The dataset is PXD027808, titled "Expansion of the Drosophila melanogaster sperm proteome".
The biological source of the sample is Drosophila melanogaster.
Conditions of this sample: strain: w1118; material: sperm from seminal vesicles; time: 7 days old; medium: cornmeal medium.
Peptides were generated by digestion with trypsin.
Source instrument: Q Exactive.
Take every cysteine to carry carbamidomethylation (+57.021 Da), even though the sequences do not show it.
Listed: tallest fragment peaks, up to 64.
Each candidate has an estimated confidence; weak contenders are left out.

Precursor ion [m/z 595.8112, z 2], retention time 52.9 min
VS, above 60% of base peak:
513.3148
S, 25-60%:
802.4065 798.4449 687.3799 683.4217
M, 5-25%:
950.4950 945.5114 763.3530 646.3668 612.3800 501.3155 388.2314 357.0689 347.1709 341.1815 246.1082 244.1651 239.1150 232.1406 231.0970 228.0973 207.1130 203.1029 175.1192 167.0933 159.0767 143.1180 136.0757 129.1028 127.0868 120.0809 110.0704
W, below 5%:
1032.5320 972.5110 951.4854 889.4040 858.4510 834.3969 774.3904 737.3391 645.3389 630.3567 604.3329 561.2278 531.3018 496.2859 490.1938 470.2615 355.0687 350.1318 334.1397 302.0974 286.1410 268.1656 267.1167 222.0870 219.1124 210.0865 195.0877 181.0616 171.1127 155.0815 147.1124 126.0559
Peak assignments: 175.1192 y(1), 513.3148 y(5), 612.3800 y(6), 683.4217 y(7), 798.4449 y(8), 945.5114 y(9), 1032.5320 y(10), 159.0767 b(2), 246.1082 b(3), 496.2859 y(5)-17, 228.0973 b(3)-18, 490.1938 b(5)-18, 561.2278 b(6)-18, 143.1180 int AV-28, 171.1127 int AV, 268.1656 int AVP, 286.1410 int DAV, 334.1397 int FDA, 350.1318 int SFD, 120.0809 imm. F
First choice: TGSFDAVPAVAR - 0.99
Formula: C52H83N15O17; Monoisotopic mass: 1189.6091 Da; Precursor error: -1.1 ppm; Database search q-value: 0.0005; Source protein: Aconitate hydratase, mitochondrial (mAcon2, Q8T4D6); Residues: 635-646